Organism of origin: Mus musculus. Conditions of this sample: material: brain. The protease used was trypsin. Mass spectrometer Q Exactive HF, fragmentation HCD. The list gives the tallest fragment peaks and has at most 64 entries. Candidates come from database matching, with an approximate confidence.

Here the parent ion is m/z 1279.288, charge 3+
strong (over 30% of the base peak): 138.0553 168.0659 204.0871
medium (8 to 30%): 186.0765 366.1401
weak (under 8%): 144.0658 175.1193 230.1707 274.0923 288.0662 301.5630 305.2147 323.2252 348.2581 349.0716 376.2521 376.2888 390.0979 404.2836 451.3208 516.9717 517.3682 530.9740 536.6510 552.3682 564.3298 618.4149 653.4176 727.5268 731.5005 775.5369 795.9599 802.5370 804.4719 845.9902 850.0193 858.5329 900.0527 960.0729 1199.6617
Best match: [+304.2071]-VLTLANFTTK[+304.2071] with an N-glycan of about 2118 Da, composition not settled, taking the precursor as the M+2 isotope peak
Match confidence: good
Not ruled out: none
Observed mass: 3834.842 Da
Peak annotations: HexNAc fragment 138.0553; HexNAc 204.0871; HexNAc-2H2O 168.0659; HexNAc-H2O 186.0765; HexHexNAc 366.1401; HexNAc fragment 144.0658; y1 451.3208; b1 404.2836; Y1^2 960.0729; cleaved tag 305.2147; Y0^2 858.5329; y2 552.3682; a1 376.2888; b2 517.3682; b3 618.4149; y3 653.4176; b5 802.5370; b4 731.5005